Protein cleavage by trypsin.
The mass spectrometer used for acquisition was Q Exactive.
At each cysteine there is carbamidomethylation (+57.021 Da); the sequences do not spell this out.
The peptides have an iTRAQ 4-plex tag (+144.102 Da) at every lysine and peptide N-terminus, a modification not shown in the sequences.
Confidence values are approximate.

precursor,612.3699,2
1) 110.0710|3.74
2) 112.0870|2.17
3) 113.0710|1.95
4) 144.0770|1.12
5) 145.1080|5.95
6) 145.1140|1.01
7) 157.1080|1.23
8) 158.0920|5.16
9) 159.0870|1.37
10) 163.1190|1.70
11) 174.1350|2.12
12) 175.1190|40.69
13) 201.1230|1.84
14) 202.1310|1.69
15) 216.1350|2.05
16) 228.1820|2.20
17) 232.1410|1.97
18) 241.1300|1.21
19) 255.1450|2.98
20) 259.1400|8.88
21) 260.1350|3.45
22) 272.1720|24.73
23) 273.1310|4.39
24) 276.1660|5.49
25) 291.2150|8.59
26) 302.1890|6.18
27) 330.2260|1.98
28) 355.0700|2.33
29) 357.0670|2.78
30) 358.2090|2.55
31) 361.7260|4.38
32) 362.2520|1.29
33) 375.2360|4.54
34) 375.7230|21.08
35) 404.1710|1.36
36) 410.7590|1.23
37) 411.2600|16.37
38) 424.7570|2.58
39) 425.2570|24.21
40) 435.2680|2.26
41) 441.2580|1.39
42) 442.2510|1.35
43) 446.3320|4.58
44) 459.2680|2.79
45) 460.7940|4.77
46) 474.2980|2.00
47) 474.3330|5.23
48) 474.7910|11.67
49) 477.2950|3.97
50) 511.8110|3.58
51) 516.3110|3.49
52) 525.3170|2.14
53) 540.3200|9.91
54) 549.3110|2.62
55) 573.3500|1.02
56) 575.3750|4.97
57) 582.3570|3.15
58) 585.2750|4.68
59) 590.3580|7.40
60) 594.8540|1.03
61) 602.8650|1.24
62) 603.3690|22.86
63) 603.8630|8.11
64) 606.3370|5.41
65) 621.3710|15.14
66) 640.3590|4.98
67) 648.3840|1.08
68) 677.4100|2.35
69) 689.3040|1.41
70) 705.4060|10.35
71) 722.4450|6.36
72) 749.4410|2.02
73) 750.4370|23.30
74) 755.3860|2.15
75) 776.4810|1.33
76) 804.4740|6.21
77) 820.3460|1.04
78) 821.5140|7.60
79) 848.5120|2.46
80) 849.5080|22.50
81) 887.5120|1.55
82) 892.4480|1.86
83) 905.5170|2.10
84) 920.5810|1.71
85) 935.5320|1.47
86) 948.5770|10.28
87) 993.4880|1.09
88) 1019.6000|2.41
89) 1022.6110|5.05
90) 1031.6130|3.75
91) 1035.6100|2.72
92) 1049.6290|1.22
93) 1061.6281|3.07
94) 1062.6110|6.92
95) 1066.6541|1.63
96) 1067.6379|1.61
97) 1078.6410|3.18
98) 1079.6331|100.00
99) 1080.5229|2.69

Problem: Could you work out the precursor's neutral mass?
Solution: Neutral mass = 2 × (m/z − 1.00728) = 1222.725 Da.

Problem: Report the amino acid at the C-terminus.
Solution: Arginine, i.e. R.

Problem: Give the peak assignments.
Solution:
* 112.0870 = imm(R-NH3)
* 145.1080 = tag ion
* 157.1080 = y1-H2O+
* 158.0920 = y1-NH3+
* 174.1350 = a1+
* 175.1190 = y1+
* 201.1230 = VT internal
* 202.1310 = b1+
* 259.1400 = y2-NH3+
* 276.1660 = y2+
* 302.1890 = y5-H2O++
* 358.2090 = y3-NH3+
* 375.2360 = y3+
* 375.7230 = b4++
* 425.2570 = b5++
* 446.3320 = a2+
* 474.2980 = y4+
* 474.3330 = b2+
* 474.7910 = b6++
* 511.8110 = y7++
* 516.3110 = b7-H2O++
* 525.3170 = b7++
* 575.3750 = a3+
* 603.3690 = b3+
* 603.8630 = p-NH3++
* 621.3710 = y5+
* 648.3840 = KEFV internal
* 722.4450 = a4+
* 750.4370 = b4+
* 821.5140 = a5+
* 849.5080 = b5+
* 920.5810 = a6+
* 948.5770 = b6+
* 1022.6110 = y7+
* 1031.6130 = b7-H2O+
* 1049.6290 = b7+

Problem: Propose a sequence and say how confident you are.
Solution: GKEFVVTR
Confidence: high
Also possible: none

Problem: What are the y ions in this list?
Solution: y1, y2, y3, y4, y5 and y7.

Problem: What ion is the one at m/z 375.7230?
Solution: At m/z 375.7230 the ion is b4++, which denotes the first 4 residues (GKEF), charge 2+.

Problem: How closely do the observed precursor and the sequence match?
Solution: Error -2.0 ppm vs. calculated m/z 612.3711.

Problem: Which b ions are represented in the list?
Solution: b1, b2, b3, b4, b5, b6 and b7.